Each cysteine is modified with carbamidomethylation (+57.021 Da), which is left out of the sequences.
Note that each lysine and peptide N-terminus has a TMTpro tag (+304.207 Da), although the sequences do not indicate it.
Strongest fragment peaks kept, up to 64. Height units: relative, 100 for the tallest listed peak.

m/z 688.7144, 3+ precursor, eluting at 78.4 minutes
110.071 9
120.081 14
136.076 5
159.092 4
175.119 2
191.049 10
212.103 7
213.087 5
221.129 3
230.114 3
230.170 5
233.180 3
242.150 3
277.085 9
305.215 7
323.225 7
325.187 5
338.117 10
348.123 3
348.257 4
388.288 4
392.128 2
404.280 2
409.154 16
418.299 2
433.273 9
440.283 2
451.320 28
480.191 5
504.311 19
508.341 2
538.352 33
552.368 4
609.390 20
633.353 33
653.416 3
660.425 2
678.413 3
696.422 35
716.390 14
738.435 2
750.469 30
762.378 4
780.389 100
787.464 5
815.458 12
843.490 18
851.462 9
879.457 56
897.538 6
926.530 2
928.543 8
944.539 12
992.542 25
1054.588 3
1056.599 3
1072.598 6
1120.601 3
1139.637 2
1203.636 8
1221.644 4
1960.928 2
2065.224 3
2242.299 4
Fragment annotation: y1 = 451.320, y2 = 538.352, y3 = 609.390, y4 = 696.422, y5 = 843.490, y6 = 944.539, y7 = 1072.598, y10++ = 716.390, b2 = 433.273, b3 = 504.311, b4 = 633.353, b5 = 780.389, b6 = 879.457, b7 = 992.542, b8 = 1120.601, b9 = 1221.644, y4-H2O = 678.413, y6-H2O = 926.530, y7-H2O = 1054.588, b5-H2O = 762.378, b6-CH4SO = 815.458, b7-CH4SO = 928.543, b8-CH4SO = 1056.599, b9-H2O = 1203.636, a6 = 851.462, int. QT-H2O = 212.103, int. QT = 230.114, int. LQ = 242.150, int. EM[+15.9949] = 277.085, int. AEM[+15.9949] = 348.123, imm(F) = 120.081, cleaved tag = 305.215
First choice: GAAEM[+15.9949]VLQTFSASK
Confidence: 99%
Molecular formula: C78[13C]14H152N18[15N]4O28S; Precursor error: -0.2 ppm; Explained intensity: 75%; Protein: Ryanodine receptor 2 (Ryr2, B0LPN4); Protein positions: 3723-3736; Organism: Rattus norvegicus

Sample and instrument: Source species: Rattus norvegicus. Experimental condition: material: hippocampus; time: aged (70 weeks old at start); tmt mix: ethanol gavage and water gavage rats; fraction: 12. Enzyme: trypsin. Note that the instrument was Q Exactive HF.